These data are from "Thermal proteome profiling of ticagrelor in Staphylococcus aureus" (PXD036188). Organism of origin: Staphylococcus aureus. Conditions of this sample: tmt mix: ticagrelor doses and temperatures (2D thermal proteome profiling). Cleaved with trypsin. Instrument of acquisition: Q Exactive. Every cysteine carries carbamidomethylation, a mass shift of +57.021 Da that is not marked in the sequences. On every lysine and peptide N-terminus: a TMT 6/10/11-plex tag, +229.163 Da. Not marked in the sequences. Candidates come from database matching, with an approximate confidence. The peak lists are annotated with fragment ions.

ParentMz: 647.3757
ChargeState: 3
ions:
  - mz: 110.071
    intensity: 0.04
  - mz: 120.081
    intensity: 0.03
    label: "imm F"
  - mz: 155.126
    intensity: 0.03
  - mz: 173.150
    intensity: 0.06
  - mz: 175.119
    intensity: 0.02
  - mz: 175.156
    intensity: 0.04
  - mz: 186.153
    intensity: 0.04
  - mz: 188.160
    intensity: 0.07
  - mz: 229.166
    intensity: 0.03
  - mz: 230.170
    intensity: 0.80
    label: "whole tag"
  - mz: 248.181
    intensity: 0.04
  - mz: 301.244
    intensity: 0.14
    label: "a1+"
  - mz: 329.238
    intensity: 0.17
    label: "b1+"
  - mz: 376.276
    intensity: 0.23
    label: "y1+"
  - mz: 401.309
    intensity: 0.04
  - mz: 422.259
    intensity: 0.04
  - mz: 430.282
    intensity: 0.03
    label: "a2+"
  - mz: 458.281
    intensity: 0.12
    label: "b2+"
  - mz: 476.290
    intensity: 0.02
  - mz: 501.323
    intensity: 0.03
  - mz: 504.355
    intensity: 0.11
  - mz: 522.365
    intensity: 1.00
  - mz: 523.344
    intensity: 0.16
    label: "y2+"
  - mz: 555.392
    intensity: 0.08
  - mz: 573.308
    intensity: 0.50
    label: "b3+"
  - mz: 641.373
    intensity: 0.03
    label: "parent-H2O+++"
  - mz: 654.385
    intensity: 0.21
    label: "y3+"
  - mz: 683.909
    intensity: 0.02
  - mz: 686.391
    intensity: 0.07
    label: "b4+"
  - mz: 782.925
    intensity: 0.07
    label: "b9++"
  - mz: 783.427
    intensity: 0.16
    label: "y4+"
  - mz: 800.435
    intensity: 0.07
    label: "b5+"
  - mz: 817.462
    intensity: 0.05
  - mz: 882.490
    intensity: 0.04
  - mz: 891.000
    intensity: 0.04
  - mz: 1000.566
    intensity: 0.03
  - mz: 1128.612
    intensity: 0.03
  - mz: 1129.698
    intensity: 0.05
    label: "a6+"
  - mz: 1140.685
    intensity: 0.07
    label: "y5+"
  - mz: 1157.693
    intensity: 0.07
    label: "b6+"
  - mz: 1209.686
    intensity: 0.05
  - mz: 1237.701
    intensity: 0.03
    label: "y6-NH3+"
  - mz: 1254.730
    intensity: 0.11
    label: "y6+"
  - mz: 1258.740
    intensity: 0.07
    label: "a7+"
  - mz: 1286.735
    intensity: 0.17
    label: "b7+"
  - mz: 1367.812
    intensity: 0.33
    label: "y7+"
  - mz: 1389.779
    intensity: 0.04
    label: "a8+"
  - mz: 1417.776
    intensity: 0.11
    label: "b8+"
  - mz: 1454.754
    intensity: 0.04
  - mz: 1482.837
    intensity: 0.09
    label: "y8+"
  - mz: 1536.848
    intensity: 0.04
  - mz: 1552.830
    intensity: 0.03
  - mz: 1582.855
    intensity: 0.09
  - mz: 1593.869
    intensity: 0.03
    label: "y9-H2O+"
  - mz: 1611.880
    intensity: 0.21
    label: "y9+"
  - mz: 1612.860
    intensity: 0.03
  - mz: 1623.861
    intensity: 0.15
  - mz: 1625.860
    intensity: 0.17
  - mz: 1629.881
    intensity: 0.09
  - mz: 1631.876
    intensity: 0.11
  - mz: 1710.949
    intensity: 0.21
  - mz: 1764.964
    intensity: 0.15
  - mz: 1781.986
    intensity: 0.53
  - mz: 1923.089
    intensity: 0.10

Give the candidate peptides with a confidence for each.
VEDINKEMFK
Confidence: secure, 99%
Also possible: n/a

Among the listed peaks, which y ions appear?
y1, y2, y3, y4, y5, y6, y7, y8 and y9.

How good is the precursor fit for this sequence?
Taking 647.3758 as the calculated m/z, the error equals -0.2 ppm.